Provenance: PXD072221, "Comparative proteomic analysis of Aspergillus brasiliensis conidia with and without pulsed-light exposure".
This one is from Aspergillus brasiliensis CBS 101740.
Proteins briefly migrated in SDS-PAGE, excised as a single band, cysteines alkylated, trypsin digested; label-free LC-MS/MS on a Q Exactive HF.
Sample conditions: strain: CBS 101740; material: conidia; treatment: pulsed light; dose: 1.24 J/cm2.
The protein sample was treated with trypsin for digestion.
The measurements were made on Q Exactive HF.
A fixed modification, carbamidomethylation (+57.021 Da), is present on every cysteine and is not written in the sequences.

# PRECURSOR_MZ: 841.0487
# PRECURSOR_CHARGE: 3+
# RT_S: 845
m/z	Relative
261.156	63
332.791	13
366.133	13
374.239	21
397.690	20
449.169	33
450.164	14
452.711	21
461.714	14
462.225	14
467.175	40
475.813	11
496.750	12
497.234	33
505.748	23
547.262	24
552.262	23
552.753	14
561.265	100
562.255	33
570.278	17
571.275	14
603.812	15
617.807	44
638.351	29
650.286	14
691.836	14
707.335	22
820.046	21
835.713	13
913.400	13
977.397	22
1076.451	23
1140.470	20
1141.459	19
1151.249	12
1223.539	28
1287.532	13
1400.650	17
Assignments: y8 = 977.397, y9 +Y = 1140.470, y10 +F = 1287.532, b4 = 570.278, b5 +H = 707.335, b6++ +S = 397.690, b7++ +Q = 461.714, b8++ +A = 497.234, b9++ +Q = 561.265, b10++ +L = 617.807, y8-CH4SO = 913.400, y10-CH4SO = 1223.539, b4-H2O = 552.262, b7-H2O++ = 452.711, b9-NH3++ = 552.753
Candidate peptides:
#1 FREHHSQAQLFYNSM[Oxidation]SEHEK (prob. 90%)
Modifications: oxidation on M15
Matched intensity: 45%
Bonds covered: 9 of 19
From protein: Catalase (ASPBRDRAFT_130627, A0A1L9UD77)
Residues: 463-482
Organism: Aspergillus brasiliensis
Neutral mass: 2520.124 Da